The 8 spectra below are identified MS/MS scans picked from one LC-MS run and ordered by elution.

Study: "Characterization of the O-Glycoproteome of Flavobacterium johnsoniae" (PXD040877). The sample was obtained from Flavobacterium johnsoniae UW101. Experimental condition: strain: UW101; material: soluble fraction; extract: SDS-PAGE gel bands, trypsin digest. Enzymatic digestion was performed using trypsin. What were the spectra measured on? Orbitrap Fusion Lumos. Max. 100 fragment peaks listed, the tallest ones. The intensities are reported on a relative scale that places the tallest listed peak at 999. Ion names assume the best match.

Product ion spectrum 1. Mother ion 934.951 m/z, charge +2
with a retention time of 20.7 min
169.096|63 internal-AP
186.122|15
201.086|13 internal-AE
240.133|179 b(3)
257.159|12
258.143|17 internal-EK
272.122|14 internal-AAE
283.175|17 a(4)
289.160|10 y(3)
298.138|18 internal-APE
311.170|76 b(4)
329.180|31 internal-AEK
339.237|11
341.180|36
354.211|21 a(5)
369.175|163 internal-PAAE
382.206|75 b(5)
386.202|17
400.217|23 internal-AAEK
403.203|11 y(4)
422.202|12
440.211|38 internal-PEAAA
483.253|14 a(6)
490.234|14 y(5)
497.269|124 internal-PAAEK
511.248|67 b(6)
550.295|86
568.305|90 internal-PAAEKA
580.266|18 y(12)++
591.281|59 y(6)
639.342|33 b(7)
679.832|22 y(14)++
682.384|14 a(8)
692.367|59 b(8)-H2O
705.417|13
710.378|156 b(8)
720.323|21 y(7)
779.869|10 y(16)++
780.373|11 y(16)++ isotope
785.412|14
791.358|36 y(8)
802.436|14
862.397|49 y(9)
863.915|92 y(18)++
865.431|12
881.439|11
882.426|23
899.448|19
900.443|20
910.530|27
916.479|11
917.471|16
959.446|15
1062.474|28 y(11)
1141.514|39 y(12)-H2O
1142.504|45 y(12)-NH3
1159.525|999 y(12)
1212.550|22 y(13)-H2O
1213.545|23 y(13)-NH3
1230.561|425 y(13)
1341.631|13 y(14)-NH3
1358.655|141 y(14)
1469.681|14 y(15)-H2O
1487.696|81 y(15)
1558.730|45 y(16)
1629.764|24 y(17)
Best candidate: AAPAAEKAPEAAAETSNGGR, probability 99%
Modifications: none

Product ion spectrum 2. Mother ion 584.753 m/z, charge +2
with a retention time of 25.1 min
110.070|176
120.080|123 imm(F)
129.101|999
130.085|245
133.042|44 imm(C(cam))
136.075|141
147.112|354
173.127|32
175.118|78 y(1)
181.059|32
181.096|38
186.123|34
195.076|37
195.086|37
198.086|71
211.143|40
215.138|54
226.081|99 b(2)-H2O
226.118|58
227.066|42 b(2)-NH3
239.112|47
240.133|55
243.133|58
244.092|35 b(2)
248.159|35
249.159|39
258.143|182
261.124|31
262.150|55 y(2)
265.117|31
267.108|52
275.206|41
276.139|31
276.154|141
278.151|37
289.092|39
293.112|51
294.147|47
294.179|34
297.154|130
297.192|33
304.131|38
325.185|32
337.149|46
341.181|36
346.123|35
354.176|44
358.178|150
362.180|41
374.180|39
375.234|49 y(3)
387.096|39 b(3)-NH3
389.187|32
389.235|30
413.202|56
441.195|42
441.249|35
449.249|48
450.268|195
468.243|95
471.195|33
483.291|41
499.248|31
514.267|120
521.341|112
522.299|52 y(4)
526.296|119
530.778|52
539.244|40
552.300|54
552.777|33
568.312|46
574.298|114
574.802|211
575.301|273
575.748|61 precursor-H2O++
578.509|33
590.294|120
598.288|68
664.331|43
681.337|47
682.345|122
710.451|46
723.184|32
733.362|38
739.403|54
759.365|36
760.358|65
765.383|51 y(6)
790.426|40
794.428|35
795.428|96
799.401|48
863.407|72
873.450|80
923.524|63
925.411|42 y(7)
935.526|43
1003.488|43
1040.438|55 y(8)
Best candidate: QDC(cam)DQFISR, probability 90%
Modifications: carbamidomethylation on C3

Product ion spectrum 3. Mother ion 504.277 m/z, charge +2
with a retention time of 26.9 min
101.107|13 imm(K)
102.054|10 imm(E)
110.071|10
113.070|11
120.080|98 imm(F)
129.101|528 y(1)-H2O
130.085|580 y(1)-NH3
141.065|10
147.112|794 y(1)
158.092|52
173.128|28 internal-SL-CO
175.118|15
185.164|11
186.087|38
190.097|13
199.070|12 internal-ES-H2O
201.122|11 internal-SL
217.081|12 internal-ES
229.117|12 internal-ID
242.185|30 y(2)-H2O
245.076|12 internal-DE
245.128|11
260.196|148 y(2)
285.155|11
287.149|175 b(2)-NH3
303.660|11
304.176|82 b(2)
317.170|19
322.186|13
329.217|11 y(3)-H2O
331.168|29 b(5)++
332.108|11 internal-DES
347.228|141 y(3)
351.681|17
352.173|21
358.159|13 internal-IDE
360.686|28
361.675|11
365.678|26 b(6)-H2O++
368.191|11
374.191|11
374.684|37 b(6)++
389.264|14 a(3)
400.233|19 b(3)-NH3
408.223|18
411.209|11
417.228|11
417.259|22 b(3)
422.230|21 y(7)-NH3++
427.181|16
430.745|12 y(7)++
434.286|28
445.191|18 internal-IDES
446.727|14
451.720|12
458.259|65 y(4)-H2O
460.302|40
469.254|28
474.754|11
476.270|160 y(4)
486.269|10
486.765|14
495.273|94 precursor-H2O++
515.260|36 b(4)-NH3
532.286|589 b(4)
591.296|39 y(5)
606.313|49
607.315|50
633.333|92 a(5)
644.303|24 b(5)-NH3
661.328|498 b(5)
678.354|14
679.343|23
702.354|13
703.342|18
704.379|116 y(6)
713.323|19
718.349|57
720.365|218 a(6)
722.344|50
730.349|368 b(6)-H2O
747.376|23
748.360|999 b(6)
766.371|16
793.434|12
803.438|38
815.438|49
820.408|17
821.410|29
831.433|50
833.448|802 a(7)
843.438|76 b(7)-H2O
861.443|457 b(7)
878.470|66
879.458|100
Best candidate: FRIDESLK, probability 99%
Modifications: none
Likely interfering peptide: NAVDHFFR/2 at m/z 503.25, with 175.12: y(1); 186.09: b(2); 285.16: b(3); 322.19: y(2); 469.25: y(3); 606.31: y(4); 820.41: y(6)

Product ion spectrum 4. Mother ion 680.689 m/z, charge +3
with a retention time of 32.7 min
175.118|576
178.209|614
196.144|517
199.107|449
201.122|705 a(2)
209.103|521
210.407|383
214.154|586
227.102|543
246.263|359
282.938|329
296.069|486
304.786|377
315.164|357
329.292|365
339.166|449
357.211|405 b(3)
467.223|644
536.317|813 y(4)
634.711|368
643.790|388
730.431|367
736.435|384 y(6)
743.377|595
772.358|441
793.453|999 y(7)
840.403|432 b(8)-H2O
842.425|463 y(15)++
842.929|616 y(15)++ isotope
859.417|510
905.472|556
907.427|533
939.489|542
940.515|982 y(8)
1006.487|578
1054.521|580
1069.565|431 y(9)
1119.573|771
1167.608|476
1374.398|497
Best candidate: DLKPESSTLEFGTVFNKK, probability 90%
Modifications: none

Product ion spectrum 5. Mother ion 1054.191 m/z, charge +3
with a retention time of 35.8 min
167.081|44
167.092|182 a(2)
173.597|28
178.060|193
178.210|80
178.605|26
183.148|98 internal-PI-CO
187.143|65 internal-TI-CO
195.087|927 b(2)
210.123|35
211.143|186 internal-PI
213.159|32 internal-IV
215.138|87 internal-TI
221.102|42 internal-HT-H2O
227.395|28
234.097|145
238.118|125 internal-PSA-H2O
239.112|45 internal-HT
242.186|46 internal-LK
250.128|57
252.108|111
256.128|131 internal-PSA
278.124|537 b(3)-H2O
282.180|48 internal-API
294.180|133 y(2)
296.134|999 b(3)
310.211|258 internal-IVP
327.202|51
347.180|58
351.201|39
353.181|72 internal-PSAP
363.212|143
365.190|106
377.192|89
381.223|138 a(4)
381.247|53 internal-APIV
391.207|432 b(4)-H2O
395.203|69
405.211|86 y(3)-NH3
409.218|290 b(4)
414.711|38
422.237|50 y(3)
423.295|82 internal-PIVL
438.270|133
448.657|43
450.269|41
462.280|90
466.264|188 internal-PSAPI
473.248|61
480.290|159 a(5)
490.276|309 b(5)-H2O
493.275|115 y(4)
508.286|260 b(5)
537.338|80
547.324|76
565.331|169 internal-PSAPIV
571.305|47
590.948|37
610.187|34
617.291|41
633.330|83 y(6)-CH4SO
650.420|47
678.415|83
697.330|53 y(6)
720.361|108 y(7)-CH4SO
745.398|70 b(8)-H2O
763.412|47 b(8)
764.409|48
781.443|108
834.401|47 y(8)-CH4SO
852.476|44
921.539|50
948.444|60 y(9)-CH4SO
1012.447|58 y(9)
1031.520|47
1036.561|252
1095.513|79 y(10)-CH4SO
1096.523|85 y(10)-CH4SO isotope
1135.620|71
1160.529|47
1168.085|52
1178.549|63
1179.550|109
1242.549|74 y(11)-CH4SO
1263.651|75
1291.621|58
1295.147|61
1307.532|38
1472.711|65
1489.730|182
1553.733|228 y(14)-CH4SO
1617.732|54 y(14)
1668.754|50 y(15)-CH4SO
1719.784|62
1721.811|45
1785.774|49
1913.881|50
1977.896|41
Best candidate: GHTIVPSAPIVLKDDPTLM(ox)FNNSGM(ox)AQFK, probability 90%
Modifications: oxidation on M19 and oxidation on M25

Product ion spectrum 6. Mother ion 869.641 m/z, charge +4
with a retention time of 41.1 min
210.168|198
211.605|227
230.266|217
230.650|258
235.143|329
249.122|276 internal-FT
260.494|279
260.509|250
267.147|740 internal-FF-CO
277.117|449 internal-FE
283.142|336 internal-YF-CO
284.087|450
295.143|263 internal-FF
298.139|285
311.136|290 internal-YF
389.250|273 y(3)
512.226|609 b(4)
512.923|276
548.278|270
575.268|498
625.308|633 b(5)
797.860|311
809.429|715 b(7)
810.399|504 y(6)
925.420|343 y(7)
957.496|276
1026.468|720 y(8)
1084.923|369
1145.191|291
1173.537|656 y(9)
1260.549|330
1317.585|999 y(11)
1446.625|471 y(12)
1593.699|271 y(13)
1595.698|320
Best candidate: IC(cam)THILAFEGDSEVYFFEGSFTDYEENKK, probability 90%
Modifications: carbamidomethylation on C2

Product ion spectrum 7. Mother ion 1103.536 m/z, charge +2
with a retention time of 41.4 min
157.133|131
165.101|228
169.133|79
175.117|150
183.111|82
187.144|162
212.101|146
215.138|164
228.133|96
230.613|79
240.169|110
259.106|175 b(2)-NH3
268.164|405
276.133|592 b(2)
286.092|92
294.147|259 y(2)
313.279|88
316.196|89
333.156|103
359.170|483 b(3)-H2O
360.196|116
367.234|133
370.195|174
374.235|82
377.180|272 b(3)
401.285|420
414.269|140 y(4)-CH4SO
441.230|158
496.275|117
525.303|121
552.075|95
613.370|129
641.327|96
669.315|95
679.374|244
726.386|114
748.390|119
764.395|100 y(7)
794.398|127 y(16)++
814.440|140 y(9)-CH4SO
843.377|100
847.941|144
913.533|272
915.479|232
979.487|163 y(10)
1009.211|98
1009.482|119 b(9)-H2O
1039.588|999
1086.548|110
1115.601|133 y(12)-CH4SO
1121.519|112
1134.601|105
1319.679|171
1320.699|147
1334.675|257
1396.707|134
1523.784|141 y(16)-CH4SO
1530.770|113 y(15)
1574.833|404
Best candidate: FQTIEGFGFSLTGGSAQAIM(ox)K, probability 90%
Modifications: oxidation on M20

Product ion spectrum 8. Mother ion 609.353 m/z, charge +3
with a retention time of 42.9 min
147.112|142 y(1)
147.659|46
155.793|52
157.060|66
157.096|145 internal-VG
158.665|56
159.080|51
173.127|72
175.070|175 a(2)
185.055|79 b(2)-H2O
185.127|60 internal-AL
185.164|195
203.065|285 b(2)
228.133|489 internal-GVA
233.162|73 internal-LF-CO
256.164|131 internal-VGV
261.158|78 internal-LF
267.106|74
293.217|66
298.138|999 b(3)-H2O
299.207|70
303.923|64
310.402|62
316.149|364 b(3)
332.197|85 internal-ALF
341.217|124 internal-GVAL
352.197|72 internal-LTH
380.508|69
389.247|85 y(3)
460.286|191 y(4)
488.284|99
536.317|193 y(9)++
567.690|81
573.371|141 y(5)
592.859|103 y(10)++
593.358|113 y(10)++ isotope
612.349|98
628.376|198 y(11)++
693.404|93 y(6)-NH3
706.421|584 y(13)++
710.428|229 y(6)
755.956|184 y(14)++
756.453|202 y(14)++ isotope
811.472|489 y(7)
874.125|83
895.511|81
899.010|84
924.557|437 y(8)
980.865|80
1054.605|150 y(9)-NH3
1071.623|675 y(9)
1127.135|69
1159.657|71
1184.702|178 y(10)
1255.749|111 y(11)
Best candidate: DSLVGVALFLTHLANKK, probability 99%
Modifications: none